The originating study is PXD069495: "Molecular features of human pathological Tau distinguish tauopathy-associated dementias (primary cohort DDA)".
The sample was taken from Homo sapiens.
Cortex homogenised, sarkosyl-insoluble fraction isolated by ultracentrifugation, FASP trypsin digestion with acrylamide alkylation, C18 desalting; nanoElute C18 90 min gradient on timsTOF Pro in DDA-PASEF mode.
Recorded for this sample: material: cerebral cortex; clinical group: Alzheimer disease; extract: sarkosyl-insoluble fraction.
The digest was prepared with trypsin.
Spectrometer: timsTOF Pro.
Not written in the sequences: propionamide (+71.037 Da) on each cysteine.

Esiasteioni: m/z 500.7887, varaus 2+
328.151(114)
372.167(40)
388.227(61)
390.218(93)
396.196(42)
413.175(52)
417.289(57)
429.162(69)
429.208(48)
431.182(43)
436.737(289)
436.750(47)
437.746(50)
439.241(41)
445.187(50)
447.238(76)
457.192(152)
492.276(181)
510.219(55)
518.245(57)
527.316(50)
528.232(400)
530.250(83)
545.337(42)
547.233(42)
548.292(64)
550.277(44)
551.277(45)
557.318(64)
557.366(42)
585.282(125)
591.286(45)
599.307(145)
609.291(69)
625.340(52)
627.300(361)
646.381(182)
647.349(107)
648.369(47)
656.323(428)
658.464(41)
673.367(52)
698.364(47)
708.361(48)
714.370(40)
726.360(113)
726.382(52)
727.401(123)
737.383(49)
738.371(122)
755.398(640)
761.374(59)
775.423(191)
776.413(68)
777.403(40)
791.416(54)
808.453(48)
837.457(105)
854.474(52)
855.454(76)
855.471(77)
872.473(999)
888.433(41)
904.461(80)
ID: KPETEAVVK
Probability: 99%
Next best: none
Modified residues: none | Formula: C44H77N11O15 | Calculated mass: 999.5601 Da | Mass error: +2.8 ppm | Cleavages seen: 8 of 8 | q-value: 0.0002 | Neutral mass: 999.563 Da | Order taken from the database: none
Matched peaks: y8 = 872.473; b7 = 755.398; b6 = 656.323; int PETEA = 528.232; int PETEAV = 627.300; y8++ = 436.737; y7 = 775.423; y6 = 646.381; p-NH3++ = 492.276; int PETE = 457.192; b5 = 585.282; a7 = 727.401; b7-NH3 = 738.371; int PET = 328.151; y8-NH3 = 855.454; b8 = 854.474; y5-H2O = 527.316; b7-H2O = 737.383; int ETEA = 431.182; y5 = 545.337